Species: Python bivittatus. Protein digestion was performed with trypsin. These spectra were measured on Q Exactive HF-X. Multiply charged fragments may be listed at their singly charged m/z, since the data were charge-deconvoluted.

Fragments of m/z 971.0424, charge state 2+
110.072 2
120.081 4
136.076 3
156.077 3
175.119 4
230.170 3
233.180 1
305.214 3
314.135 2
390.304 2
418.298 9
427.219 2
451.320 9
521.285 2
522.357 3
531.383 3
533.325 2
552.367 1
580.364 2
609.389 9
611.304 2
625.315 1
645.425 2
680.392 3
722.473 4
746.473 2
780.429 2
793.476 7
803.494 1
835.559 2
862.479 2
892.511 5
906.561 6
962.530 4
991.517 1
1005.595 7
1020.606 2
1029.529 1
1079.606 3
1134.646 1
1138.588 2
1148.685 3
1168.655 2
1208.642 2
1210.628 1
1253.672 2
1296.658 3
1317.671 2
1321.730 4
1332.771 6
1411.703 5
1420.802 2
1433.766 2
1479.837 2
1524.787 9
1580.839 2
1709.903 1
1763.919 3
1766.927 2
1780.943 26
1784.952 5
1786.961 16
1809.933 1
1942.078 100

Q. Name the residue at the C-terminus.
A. The residue is arginine (R).

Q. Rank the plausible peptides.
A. [TMTpro]-LLNSAFEELVAFQR (99%)

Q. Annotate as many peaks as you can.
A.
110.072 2 n/a
120.081 4 F immonium
136.076 3 n/a
156.077 3 n/a
175.119 4 y1
230.170 3 n/a
233.180 1 n/a
305.214 3 whole tag
314.135 2 n/a
390.304 2 a1
418.298 9 b1
427.219 2 n/a
451.320 9 n/a
521.285 2 y4
522.357 3 n/a
531.383 3 b2
533.325 2 n/a
552.367 1 n/a
580.364 2 n/a
609.389 9 n/a
611.304 2 n/a
625.315 1 n/a
645.425 2 b3
680.392 3 n/a
722.473 4 n/a
746.473 2 n/a
780.429 2 n/a
793.476 7 n/a
803.494 1 b5
835.559 2 n/a
862.479 2 y7
892.511 5 n/a
906.561 6 n/a
962.530 4 prec-17^2
991.517 1 y8
1005.595 7 n/a
1020.606 2 n/a
1029.529 1 n/a
1079.606 3 b7
1134.646 1 n/a
1138.588 2 y9
1148.685 3 n/a
1168.655 2 n/a
1208.642 2 b8
1210.628 1 n/a
1253.672 2 n/a
1296.658 3 y11
1317.671 2 n/a
1321.730 4 b9
1332.771 6 n/a
1411.703 5 n/a
1420.802 2 b10
1433.766 2 n/a
1479.837 2 n/a
1524.787 9 n/a
1580.839 2 n/a
1709.903 1 n/a
1763.919 3 n/a
1766.927 2 n/a
1780.943 26 n/a
1784.952 5 n/a
1786.961 16 n/a
1809.933 1 n/a
1942.078 100 n/a

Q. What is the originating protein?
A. DNA replication licensing factor MCM3 (MCM3, A0A9F2WCE5), residues 67 to 80.

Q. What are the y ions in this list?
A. y1, y4, y7, y8, y9 and y11.